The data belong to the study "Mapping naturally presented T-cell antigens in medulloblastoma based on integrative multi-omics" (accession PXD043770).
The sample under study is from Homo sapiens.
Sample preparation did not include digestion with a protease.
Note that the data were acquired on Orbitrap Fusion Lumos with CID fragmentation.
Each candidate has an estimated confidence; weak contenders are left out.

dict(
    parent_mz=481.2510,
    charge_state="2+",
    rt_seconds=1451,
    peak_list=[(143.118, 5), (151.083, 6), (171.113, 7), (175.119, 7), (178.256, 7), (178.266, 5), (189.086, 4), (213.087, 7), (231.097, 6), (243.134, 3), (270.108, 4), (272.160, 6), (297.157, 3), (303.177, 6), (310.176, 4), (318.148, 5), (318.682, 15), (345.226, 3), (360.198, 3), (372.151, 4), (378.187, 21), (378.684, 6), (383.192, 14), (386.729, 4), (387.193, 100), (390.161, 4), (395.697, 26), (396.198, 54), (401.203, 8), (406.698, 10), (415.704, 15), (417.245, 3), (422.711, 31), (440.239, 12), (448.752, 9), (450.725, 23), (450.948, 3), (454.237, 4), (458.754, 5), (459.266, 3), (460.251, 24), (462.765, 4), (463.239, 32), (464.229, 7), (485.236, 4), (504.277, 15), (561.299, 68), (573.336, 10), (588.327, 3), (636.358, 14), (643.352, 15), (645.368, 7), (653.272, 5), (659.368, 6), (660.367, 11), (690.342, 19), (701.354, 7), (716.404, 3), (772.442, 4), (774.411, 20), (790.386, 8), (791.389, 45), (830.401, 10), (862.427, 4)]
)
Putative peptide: VATEGSREL, very strong
PTMs: none
Error: -0.2 ppm
Share of listed intensity explained: 54%
Bond coverage: 8 of 8
Source protein: ATP-dependent RNA helicase DHX58 (DHX58, Q96C10)
Taxon: Homo sapiens
Order taken from the database: none
Interpreted peaks: 417.245 y3; 504.277 y4; 561.299 y5; 690.342 y6; 791.389 y7; 396.198 y7++; 862.427 y8; 171.113 b2; 272.160 b3; 401.203 b4; 701.354 b7; 830.401 b8; 415.704 b8++; 243.134 y2-H2O; 387.193 y7-H2O++; 422.711 y8-H2O++; 383.192 b4-H2O; 406.698 b8-H2O++; 143.118 a2; 213.087 int TE-H2O; 231.097 int TE
Probably mixed in: M[Oxidation]PASVVGQR (2+), giving 175.119 y1; 303.177 y2; 360.198 y3; 459.266 y4; 645.368 y6; 716.404 y7